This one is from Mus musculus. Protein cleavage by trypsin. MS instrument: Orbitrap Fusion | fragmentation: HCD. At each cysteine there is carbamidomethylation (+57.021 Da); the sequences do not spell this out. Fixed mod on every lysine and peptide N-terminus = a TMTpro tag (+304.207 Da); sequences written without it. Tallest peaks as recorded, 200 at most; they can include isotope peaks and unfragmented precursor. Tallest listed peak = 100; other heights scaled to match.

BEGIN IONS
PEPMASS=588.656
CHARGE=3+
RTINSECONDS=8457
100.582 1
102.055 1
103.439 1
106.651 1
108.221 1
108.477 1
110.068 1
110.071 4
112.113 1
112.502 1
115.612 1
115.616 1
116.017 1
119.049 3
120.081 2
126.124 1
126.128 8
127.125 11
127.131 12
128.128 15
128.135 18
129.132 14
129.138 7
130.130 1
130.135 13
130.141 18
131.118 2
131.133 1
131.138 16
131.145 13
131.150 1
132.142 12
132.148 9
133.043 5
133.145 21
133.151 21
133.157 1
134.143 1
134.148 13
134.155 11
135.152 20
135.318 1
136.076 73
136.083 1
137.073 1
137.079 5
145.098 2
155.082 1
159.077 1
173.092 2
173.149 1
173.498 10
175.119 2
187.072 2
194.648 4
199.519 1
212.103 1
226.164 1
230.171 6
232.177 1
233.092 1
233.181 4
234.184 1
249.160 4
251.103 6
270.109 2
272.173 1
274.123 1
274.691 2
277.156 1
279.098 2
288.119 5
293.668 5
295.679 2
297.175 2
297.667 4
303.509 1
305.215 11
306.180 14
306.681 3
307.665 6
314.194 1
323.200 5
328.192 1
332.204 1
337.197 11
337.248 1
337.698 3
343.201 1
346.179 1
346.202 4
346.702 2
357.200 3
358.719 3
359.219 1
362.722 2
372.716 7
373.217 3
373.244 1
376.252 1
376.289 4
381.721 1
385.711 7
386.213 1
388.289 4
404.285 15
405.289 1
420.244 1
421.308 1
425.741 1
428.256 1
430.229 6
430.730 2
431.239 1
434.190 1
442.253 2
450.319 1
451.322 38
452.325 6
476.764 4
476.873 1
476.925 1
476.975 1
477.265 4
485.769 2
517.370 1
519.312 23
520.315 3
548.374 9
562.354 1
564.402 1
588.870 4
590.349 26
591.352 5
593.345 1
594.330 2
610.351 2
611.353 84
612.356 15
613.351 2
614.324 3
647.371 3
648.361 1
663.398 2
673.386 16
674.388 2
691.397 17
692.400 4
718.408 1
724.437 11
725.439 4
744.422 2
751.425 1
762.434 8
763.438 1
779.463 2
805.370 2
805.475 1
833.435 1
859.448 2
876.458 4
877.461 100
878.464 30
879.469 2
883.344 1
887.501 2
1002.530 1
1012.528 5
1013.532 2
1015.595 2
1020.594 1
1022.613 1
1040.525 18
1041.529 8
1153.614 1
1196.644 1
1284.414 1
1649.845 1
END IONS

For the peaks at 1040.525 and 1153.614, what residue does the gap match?
Gap of 113.089 observed, consistent with residue mass 113.084 for leucine or isoleucine (L/I).

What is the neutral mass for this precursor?
First m/z − 1.00728, then × 3: 1762.946 Da.

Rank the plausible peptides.
1. VDATADYICK - high

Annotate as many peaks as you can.
126.124  reporter ion
126.128  reporter ion
127.125  reporter ion
127.131  reporter ion
128.128  reporter ion
128.135  reporter ion
129.132  reporter ion
129.138  reporter ion
130.130  reporter ion
130.135  reporter ion
130.141  reporter ion
131.133  reporter ion
131.138  reporter ion
131.145  reporter ion
131.150  reporter ion
132.142  reporter ion
132.148  reporter ion
133.043  imm(C(cam))
133.145  reporter ion
133.151  reporter ion
133.157  reporter ion
134.143  reporter ion
134.148  reporter ion
134.155  reporter ion
135.152  reporter ion
136.076  imm(Y)
137.079  imm(Y) M+1
145.098  AT-CO internal
155.082  AT-H2O internal
159.077  DA-CO internal
173.092  AT internal
187.072  DA internal
226.164  y1²⁺
249.160  YI-CO internal
251.103  DY-CO internal
270.109  DAT-H2O internal
274.123  IC internal
277.156  YI internal
279.098  DY internal
288.119  DAT internal
297.667  y2-NH3²⁺
305.215  whole tag
306.180  y2²⁺
306.681  y2²⁺ M+1
362.722  y3²⁺
376.289  a1
404.285  b1
405.289  b1 M+1
451.322  y1
452.325  y1 M+1
519.312  b2
520.315  b2 M+1
562.354  a3
590.349  b3
591.352  b3 M+1
593.345  y2-H2O
594.330  y2-NH3
611.353  y2
612.356  y2 M+1
614.324  y8-H2O²⁺
663.398  a4
673.386  b4-H2O
674.388  b4-H2O M+1
691.397  b4
692.400  b4 M+1
724.437  y3
725.439  y3 M+1
744.422  b5-H2O
762.434  b5
763.438  b5 M+1
859.448  b6-H2O
877.461  b6
878.464  b6 M+1
879.469  b6 M+2
887.501  y4
1002.530  y5
1012.528  a7
1013.532  a7 M+1
1040.525  b7
1041.529  b7 M+1
1153.614  b8

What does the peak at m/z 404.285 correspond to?
The annotation at m/z 404.285 is b1, which stands for the first residue (V), charge 1+.

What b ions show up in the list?
b1, b2, b3, b4, b5, b6, b7 and b8.